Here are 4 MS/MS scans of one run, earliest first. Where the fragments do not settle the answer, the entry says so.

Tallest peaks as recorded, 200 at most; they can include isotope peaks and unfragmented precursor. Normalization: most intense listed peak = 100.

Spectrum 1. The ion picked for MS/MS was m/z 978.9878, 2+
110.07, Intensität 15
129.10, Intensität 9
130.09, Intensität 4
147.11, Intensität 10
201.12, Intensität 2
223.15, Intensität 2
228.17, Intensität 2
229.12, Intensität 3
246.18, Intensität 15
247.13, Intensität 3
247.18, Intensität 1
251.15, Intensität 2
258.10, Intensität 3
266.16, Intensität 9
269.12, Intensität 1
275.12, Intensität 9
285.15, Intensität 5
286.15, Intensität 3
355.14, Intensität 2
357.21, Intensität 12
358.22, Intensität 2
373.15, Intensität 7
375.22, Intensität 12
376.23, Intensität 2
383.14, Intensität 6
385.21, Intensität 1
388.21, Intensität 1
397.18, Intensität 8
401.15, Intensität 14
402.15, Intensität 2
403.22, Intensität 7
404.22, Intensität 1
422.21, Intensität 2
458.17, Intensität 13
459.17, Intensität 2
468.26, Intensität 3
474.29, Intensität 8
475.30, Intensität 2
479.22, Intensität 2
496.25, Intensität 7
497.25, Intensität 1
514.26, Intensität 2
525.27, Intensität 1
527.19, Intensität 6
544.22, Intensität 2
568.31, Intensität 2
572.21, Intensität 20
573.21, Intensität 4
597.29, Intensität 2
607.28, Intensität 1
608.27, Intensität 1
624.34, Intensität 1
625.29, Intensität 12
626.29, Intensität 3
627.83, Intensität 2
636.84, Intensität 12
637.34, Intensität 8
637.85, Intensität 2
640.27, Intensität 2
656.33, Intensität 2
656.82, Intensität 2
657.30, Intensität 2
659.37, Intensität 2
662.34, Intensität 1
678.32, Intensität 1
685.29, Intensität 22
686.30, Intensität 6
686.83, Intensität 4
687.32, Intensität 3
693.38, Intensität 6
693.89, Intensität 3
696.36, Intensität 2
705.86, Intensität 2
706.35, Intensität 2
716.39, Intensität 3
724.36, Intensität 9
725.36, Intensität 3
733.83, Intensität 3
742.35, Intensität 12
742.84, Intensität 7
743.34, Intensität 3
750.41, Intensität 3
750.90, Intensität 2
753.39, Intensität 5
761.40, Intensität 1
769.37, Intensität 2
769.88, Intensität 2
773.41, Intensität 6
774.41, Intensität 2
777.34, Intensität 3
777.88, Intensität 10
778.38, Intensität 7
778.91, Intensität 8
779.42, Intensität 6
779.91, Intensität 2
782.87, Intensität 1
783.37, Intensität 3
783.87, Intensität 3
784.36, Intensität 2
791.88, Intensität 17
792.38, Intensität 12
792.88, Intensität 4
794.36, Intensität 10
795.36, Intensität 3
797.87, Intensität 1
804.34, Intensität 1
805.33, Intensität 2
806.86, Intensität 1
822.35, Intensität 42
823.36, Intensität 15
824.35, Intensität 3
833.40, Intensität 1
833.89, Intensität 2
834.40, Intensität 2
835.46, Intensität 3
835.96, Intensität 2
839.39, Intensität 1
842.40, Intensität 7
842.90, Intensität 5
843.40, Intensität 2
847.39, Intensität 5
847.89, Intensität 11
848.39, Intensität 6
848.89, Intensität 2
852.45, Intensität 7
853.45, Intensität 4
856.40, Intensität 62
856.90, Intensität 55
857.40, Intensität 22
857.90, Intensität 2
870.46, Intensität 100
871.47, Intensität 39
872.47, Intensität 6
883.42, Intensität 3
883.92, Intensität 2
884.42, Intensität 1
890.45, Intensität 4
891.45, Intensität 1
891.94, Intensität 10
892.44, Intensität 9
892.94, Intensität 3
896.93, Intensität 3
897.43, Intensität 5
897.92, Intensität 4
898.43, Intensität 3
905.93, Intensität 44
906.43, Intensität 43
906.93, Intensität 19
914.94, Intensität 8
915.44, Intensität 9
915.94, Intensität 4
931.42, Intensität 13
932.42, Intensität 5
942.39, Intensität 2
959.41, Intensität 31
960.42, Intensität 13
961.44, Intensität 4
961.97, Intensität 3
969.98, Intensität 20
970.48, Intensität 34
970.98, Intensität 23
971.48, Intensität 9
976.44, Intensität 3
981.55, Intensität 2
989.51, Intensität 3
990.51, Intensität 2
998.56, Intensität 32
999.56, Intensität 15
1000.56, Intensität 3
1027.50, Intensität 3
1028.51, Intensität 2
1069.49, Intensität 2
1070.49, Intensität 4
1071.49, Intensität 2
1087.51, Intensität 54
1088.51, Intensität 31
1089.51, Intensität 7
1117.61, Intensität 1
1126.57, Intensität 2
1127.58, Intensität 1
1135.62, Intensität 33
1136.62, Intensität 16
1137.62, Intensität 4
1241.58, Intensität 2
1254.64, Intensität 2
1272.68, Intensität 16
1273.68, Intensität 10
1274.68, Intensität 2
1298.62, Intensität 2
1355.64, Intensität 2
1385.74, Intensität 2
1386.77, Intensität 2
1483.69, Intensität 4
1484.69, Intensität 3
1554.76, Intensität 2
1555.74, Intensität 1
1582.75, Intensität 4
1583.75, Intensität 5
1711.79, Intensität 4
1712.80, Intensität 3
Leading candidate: C[Pyro-carbamidomethyl]GSLGNIHHKPGGGQVEVK
Conf.: 70%
Fragment matches: 110.07 imm. H, 129.10 y1-H2O, 130.09 y1-NH3, 147.11 y1, 201.12 int. SL, 223.15 int. IH-CO, 228.17 y2-H2O, 229.12 int. VE, 246.18 y2, 247.13 int. HH-CO, 247.18 y2 isotope, 251.15 int. IH, 266.16 int. HK, 269.12 int. PGGG, 275.12 int. HH, 285.15 int. LGN, 357.21 y3-H2O, 358.22 y3-H2O isotope, 373.15 a4, 375.22 y3, 376.23 y3 isotope, 383.14 b4-H2O, 388.21 int. IHH, 397.18 int. PGGGQ, 401.15 b4, 402.15 b4 isotope, 403.22 int. HHK, 404.22 int. HHK isotope, 422.21 int. GNIH, 458.17 b5, 459.17 b5 isotope, 474.29 y4, 475.30 y4 isotope, 496.25 int. PGGGQV, 497.25 int. PGGGQV isotope, 544.22 a6, 568.31 y11 2+, 572.21 b6, 573.21 b6 isotope, 636.84 y12 2+, 637.34 y12 2+ isotope, 637.85 y12 2+ 2nd isotope, 657.30 a7, 659.37 y6, 678.32 b14 2+, 685.29 b7, 686.30 b7 isotope, 693.38 y13 2+, 693.89 y13 2+ isotope, 716.39 y7, 733.83 b15-NH3 2+, 742.35 b15 2+, 742.84 b15 2+ isotope, 743.34 b15 2+ 2nd isotope, 750.41 y14 2+, 750.90 y14 2+ isotope, 773.41 y8, 774.41 y8 isotope, 778.91 y15 2+, 779.42 y15 2+ isotope, 779.91 y15 2+ 2nd isotope, 782.87 b16-H2O 2+, 783.37 b16-NH3 2+, 783.87 b16-NH3 2+ isotope, 791.88 b16 2+, 792.38 b16 2+ isotope, 792.88 b16 2+ 2nd isotope, 794.36 a8, 795.36 a8 isotope, 804.34 b8-H2O, 805.33 b8-NH3, 822.35 b8, 823.36 b8 isotope, 824.35 b8 2nd isotope, 835.46 y16 2+, 835.96 y16 2+ isotope, 847.39 b17-H2O 2+, 847.89 b17-NH3 2+, 848.39 b17-NH3 2+ isotope, 848.89 b17-NH3 2+ 2nd isotope, 852.45 y9-H2O, 856.40 b17 2+, 856.90 b17 2+ isotope, 857.40 b17 2+ 2nd isotope, 857.90 b17 2+ 3rd isotope, 870.46 y9, 871.47 y9 isotope, 872.47 y9 2nd isotope, 896.93 b18-H2O 2+, 897.43 b18-NH3 2+, 897.92 b18-NH3 2+ isotope, 898.43 b18-NH3 2+ 2nd isotope, 905.93 b18 2+, 906.43 b18 2+ isotope, 906.93 b18 2+ 2nd isotope, 931.42 a9, 932.42 a9 isotope, 942.39 b9-NH3, 959.41 b9, 960.42 b9 isotope, 969.98 prec-H2O 2+, 970.48 prec-NH3 2+, 970.98 prec-NH3 2+ isotope, 971.48 prec-NH3 2+ 2nd isotope, 998.56 y10, 999.56 y10 isotope, 1000.56 y10 2nd isotope, 1069.49 b10-H2O, 1070.49 b10-NH3, 1071.49 b10-NH3 isotope, 1087.51 b10, 1088.51 b10 isotope, 1089.51 b10 2nd isotope, 1117.61 y11-H2O, 1135.62 y11, 1136.62 y11 isotope, 1137.62 y11 2nd isotope, 1241.58 b12, 1272.68 y12, 1273.68 y12 isotope, 1274.68 y12 2nd isotope, 1483.69 b15, 1484.69 b15 isotope, 1554.76 a16, 1582.75 b16, 1583.75 b16 isotope, 1711.79 b17, 1712.80 b17 isotope

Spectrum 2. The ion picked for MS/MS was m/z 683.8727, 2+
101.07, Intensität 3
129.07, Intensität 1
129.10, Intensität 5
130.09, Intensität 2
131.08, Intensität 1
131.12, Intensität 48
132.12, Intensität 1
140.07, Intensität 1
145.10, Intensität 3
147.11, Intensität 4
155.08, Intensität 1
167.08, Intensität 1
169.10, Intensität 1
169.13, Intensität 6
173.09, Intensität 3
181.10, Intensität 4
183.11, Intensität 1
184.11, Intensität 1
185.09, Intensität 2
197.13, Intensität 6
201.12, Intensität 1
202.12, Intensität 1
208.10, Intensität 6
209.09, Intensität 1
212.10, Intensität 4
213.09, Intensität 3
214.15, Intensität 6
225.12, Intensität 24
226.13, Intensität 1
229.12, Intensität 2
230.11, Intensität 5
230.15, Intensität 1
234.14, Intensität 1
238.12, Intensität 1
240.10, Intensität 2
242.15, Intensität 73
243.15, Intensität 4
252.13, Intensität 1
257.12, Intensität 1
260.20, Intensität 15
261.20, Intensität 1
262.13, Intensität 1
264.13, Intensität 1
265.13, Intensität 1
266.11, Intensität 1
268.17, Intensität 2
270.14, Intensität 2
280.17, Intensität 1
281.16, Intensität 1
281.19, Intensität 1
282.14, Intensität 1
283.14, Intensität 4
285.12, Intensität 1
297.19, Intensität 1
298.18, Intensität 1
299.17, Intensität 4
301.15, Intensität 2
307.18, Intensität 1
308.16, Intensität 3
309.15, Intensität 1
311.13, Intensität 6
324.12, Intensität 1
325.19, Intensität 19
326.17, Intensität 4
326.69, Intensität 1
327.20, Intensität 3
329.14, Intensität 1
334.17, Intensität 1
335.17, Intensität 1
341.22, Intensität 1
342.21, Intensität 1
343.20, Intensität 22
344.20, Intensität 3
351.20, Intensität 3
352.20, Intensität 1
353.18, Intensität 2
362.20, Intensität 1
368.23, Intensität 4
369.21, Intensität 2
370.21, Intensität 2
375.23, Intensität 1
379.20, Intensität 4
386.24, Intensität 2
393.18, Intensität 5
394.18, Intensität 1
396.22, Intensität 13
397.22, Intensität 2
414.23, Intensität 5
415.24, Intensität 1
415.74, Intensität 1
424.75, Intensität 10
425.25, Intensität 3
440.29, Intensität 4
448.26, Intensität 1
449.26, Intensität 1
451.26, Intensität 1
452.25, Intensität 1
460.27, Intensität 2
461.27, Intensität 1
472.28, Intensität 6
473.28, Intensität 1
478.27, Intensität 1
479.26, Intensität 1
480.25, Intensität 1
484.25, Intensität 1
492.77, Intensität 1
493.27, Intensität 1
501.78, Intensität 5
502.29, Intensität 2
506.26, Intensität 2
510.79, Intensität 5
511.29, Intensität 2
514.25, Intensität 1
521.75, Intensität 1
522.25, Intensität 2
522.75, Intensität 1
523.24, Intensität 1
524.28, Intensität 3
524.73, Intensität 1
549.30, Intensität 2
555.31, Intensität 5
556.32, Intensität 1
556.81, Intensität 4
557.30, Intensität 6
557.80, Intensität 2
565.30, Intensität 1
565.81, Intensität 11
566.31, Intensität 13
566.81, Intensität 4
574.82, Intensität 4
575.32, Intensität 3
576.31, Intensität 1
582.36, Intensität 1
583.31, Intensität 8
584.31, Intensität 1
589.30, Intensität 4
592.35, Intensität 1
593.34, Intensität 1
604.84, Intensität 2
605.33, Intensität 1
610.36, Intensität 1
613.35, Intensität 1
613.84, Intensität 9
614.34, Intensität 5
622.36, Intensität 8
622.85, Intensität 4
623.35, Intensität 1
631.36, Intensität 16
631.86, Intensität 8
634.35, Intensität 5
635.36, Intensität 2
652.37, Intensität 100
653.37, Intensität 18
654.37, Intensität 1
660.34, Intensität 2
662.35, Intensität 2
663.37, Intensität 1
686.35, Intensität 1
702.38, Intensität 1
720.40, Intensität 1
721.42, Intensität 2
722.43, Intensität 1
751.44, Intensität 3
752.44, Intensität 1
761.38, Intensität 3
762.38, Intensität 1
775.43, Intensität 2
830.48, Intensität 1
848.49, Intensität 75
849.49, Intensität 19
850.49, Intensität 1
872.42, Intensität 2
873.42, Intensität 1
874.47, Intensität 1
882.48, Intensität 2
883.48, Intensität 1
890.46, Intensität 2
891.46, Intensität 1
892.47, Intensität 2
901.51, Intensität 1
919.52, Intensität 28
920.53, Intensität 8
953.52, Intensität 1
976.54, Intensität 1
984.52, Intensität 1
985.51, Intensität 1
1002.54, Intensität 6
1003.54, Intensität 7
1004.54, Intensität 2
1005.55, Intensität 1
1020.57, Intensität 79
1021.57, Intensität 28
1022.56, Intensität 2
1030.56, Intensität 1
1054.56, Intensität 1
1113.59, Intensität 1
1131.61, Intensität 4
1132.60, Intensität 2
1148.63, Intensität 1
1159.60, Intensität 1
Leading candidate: LQTAPVPM[Carbamidomethyl]PDLK
Conf.: 90%
Modifications: carbamidomethylation on M8
Chemical formula: C61H103N15O18S
Protein's organism: Homo sapiens
Stretches of unproven order: L1-Q2, P5-V6
Fragment matches: 101.07 imm. Q, 129.10 y1-H2O, 130.09 y1-NH3, 147.11 y1, 214.15 a2, 225.12 b2-NH3, 226.13 b2-NH3 isotope, 242.15 b2, 243.15 b2 isotope, 252.13 int. TAP-H2O, 260.20 y2, 261.20 y2 isotope, 268.17 int. APV, 270.14 int. TAP, 283.14 int. QTA-H2O, 301.15 int. QTA, 325.19 b3-H2O, 326.17 b3-NH3, 343.20 b3, 344.20 b3 isotope, 369.21 int. TAPV, 375.23 y3, 379.20 y6 2+, 386.24 a4, 396.22 b4-H2O, 414.23 b4, 415.24 b4 isotope, 472.28 y4, 473.28 y4 isotope, 582.36 a6, 592.35 b6-H2O, 610.36 b6, 660.34 y5, 953.52 y8

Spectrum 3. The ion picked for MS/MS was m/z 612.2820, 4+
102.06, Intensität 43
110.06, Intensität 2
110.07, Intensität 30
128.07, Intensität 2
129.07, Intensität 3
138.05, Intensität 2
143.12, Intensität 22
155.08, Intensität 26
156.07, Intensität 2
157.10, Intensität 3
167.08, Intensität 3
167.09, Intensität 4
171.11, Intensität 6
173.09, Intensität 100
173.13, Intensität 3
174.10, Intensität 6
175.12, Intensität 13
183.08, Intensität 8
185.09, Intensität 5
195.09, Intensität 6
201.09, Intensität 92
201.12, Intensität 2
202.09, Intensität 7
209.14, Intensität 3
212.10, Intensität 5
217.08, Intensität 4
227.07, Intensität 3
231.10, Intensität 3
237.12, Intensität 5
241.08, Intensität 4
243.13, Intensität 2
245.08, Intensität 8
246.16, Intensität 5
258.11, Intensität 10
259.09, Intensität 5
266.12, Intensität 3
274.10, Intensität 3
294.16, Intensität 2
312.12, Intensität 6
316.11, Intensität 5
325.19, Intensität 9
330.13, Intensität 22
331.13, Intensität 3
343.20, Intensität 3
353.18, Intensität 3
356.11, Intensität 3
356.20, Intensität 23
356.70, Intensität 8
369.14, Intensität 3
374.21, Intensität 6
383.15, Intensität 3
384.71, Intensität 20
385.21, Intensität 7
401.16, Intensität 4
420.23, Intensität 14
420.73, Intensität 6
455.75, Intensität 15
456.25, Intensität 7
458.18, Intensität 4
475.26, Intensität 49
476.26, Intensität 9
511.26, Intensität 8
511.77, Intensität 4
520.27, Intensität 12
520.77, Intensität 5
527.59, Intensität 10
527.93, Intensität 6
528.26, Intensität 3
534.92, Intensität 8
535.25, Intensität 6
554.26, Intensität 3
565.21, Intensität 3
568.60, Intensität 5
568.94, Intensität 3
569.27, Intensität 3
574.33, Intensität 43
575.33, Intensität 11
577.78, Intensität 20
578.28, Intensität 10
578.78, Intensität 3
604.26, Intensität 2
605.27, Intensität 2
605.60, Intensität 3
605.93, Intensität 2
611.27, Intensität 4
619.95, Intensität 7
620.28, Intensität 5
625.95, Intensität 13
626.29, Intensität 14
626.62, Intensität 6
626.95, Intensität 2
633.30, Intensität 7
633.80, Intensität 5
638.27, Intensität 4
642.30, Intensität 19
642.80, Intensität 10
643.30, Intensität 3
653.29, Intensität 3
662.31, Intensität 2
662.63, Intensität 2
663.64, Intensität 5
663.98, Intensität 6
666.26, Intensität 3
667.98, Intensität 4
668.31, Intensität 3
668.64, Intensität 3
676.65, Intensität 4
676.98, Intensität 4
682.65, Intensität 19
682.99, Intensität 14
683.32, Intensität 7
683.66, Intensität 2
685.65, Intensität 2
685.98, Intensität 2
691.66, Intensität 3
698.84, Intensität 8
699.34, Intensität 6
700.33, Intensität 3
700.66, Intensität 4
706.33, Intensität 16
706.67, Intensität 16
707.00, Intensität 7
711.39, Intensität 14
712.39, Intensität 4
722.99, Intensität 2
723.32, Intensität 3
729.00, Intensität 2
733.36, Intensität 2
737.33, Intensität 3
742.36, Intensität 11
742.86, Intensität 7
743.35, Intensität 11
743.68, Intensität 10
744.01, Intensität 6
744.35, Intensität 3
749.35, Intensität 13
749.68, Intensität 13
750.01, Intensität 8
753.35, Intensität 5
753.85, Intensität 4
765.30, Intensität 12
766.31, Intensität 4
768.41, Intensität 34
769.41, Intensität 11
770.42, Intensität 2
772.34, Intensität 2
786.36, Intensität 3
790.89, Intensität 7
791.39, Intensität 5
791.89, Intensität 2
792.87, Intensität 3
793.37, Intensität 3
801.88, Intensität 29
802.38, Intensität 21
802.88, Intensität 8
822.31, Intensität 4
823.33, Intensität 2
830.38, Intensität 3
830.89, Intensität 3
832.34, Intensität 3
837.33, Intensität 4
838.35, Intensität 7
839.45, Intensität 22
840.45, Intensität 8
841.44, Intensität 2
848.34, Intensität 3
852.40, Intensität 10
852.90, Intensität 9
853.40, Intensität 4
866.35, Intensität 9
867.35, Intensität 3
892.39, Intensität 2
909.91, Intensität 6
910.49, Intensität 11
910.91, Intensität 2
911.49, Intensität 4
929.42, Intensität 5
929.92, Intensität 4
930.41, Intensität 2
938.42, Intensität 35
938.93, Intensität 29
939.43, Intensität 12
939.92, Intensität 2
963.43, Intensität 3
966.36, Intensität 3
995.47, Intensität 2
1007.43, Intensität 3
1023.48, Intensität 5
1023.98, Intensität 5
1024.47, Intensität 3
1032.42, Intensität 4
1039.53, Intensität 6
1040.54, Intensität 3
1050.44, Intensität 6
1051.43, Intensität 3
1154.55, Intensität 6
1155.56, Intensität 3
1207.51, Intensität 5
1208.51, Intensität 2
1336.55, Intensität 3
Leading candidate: AEEAGIGDTPSLEDEAAGHVTQAR with a sodium ion in place of a proton (+21.982 Da); the site is not settled
Conf.: 90%
Fragment matches: 102.06 imm. E, 110.07 imm. H, 129.07 int. AG, 143.12 int. GI-CO, 157.10 int. PS-CO, 167.08 int. PS-H2O, 167.09 int. GH-CO, 171.11 int. GI, 173.09 a2, 173.13 int. SL-CO, 174.10 a2 isotope, 175.12 y1, 183.08 b2-H2O, 185.09 int. PS, 195.09 int. GH, 201.09 b2, 201.12 int. SL, 202.09 b2 isotope, 217.08 int. ED-CO, 227.07 int. ED-H2O, 231.10 int. EE-CO, 241.08 int. EE-H2O, 243.13 int. LE, 245.08 int. ED, 246.16 y2, 258.11 int. EAG, 259.09 int. EE, 266.12 int. AGH, 294.16 int. GHV, 312.12 b3-H2O, 316.11 int. DEA, 330.13 b3, 331.13 b3 isotope, 356.20 y6 2+, 356.70 y6 2+ isotope, 374.21 y3, 384.71 y7 2+, 385.21 y7 2+ isotope, 401.16 b4, 420.23 y8 2+, 420.73 y8 2+ isotope, 455.75 y9 2+, 456.25 y9 2+ isotope, 458.18 b5, 475.26 y4, 476.26 y4 isotope, 511.26 y10-H2O 2+, 511.77 y10-H2O 2+ isotope, 520.27 y10 2+, 520.77 y10 2+ isotope, 527.59 y15 3+, 527.93 y15 3+ isotope, 528.26 y15 3+ 2nd isotope, 574.33 y5, 575.33 y5 isotope, 577.78 y11 2+, 578.28 y11 2+ isotope, 578.78 y11 2+ 2nd isotope, 625.95 y18 3+, 626.29 y18 3+ isotope, 626.62 y18 3+ 2nd isotope, 626.95 y18 3+ 3rd isotope, 633.30 y12-H2O 2+, 633.80 y12-H2O 2+ isotope, 642.30 y12 2+, 642.80 y12 2+ isotope, 643.30 y12 2+ 2nd isotope, 663.64 y19 3+, 663.98 y19 3+ isotope, 682.65 y20 3+, 682.99 y20 3+ isotope, 683.32 y20 3+ 2nd isotope, 683.66 y20 3+ 3rd isotope, 698.84 y13 2+, 699.34 y13 2+ isotope, 706.33 y21 3+, 706.67 y21 3+ isotope, 707.00 y21 3+ 2nd isotope, 711.39 y6, 712.39 y6 isotope, 742.36 y14 2+, 742.86 y14 2+ isotope, 749.35 y22 3+, 749.68 y22 3+ isotope, 750.01 y22 3+ 2nd isotope, 765.30 b8, 766.31 b8 isotope, 768.41 y7, 769.41 y7 isotope, 770.42 y7 2nd isotope, 790.89 y15 2+, 791.39 y15 2+ isotope, 791.89 y15 2+ 2nd isotope, 838.35 a9, 839.45 y8, 840.45 y8 isotope, 848.34 b9-H2O, 866.35 b9, 867.35 b9 isotope, 909.91 y17 2+, 910.49 y9, 911.49 y9 isotope, 929.42 y18-H2O 2+, 929.92 y18-H2O 2+ isotope, 938.42 y18 2+, 938.93 y18 2+ isotope, 939.43 y18 2+ 2nd isotope, 939.92 y18 2+ 3rd isotope, 1023.48 y20 2+, 1023.98 y20 2+ isotope, 1024.47 y20 2+ 2nd isotope, 1032.42 b11-H2O, 1039.53 y10, 1040.54 y10 isotope, 1050.44 b11, 1154.55 y11, 1155.56 y11 isotope

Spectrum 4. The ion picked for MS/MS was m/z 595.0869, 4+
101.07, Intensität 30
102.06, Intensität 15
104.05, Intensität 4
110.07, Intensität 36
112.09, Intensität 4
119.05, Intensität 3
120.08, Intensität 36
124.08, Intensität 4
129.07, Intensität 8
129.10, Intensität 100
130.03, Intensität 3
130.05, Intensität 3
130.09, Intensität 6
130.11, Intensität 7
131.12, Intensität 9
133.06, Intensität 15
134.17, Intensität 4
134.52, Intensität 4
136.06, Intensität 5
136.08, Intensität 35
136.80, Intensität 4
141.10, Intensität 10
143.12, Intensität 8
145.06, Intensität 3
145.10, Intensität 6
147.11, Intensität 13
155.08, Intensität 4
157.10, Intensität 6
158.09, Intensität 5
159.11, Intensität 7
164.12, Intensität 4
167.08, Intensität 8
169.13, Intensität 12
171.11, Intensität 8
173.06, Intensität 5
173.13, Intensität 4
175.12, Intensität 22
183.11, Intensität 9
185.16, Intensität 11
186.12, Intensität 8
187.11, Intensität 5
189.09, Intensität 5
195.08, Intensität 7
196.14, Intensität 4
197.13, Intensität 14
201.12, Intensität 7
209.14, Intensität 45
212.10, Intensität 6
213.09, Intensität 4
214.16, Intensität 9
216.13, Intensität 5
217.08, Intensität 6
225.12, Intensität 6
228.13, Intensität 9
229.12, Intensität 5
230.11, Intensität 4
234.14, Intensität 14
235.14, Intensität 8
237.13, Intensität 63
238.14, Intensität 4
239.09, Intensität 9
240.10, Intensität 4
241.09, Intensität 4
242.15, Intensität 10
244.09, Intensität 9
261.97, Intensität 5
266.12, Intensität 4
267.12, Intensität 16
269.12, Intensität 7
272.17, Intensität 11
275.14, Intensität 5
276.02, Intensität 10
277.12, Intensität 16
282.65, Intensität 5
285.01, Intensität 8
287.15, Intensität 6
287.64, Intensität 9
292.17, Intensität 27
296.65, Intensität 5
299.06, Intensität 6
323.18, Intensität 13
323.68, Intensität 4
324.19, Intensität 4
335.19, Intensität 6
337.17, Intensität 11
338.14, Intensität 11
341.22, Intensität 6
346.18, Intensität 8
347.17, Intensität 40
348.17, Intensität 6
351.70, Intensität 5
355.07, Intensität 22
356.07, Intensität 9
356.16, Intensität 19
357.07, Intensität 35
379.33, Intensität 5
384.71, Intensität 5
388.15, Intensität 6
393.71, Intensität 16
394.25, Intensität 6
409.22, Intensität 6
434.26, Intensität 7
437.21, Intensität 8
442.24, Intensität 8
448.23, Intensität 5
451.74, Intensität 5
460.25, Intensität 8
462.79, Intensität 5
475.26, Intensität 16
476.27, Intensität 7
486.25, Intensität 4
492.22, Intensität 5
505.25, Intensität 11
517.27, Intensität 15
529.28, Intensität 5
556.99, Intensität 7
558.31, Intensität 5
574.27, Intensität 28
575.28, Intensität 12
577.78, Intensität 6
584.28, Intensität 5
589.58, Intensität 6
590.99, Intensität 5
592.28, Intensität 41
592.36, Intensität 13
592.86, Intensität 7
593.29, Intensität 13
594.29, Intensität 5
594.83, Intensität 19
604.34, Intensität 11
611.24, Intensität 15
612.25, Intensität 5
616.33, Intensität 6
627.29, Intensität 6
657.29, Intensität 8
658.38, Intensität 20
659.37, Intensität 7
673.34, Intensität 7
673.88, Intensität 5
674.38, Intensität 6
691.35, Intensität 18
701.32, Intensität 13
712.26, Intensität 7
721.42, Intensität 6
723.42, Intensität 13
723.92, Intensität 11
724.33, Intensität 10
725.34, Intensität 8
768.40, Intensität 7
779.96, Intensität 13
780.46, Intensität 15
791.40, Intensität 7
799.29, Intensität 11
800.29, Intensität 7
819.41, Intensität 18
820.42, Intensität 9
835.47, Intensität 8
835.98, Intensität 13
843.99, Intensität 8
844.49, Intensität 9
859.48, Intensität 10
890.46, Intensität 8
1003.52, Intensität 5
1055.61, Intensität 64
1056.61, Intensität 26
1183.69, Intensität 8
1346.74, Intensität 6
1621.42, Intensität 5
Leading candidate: HVPGGGSVQIVYKPVDLS[Dehydrated]KVTSK
Conf.: 45%
Alternatives: HVPGGGSVQIVYKPVD[Dehydrated]LSKVTSK (40%)
Protein's organism: Homo sapiens
Fragment matches (first sequence): 101.07 imm. Q, 110.07 imm. H, 129.10 y1-H2O, 130.09 y1-NH3, 136.08 imm. Y, 147.11 y1, 209.14 a2, 212.10 int. PGG, 216.13 y2-H2O, 234.14 y2, 237.13 b2, 238.14 b2 isotope, 269.12 int. PGGG, 287.64 b7-H2O 2+, 296.65 b7 2+, 335.19 y3, 337.17 b8-H2O 2+, 341.22 int. VQI, 346.18 b8 2+, 356.16 int. PGGGS, 434.26 y4, 448.23 b5, 505.25 b6, 574.27 b7-H2O, 575.28 b7-H2O isotope, 592.28 b7, 592.36 y11 2+, 592.86 y11 2+ isotope, 593.29 b7 isotope, 594.29 b7 2nd isotope, 673.34 b8-H2O, 673.88 y12 2+, 674.38 y12 2+ isotope, 691.35 b8, 723.42 y13 2+, 723.92 y13 2+ isotope, 779.96 y14 2+, 780.46 y14 2+ isotope, 819.41 b9, 820.42 b9 isotope, 835.47 y15-NH3 2+, 835.98 y15-NH3 2+ isotope, 843.99 y15 2+, 844.49 y15 2+ isotope, 859.48 y8, 1055.61 y10, 1056.61 y10 isotope, 1183.69 y11

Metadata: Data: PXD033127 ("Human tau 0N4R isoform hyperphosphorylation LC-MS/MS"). The sample comes from Homo sapiens. Proteolysis was carried out with trypsin. Spectrometer: Q Exactive.